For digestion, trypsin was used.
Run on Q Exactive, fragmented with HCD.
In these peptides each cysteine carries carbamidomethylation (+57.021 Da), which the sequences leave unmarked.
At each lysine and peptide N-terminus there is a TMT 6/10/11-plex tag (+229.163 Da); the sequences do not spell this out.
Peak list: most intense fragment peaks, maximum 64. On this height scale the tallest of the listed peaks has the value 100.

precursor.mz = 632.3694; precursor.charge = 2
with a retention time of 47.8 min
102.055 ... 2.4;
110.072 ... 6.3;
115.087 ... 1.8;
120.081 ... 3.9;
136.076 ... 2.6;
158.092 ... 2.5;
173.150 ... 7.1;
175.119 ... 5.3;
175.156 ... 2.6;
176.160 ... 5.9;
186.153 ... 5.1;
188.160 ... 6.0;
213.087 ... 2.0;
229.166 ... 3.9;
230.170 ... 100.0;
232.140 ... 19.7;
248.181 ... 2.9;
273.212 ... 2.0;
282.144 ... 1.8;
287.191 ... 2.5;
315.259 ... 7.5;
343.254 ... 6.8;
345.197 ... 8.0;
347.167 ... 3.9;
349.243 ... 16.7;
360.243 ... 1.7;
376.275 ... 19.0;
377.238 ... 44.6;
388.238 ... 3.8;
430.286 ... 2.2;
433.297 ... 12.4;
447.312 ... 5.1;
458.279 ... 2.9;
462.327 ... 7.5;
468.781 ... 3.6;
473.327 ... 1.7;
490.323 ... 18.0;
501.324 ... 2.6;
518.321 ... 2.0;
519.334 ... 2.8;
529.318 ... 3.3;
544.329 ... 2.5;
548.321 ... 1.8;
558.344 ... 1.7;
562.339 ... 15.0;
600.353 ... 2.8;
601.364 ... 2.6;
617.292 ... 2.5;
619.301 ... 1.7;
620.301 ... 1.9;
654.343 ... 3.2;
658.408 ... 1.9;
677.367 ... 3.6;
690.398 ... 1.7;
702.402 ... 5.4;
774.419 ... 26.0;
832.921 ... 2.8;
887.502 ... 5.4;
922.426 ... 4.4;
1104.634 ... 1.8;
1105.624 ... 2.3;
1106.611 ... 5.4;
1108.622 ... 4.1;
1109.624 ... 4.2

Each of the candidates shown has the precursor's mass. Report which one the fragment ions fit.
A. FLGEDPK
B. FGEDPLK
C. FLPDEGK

The peptide is FLPDEGK (C).

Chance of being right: 99%
Assignments: Imm-E 102.055; Imm-F 120.081; intact tag 230.170; a1+ 349.243; y1+ 376.275; b1+ 377.238; y2+ 433.297; a2+ 462.327; b2+ 490.323; y3-H2O+ 544.329; y3+ 562.339; y4+ 677.367; b4+ 702.402; y5+ 774.419; y6+ 887.502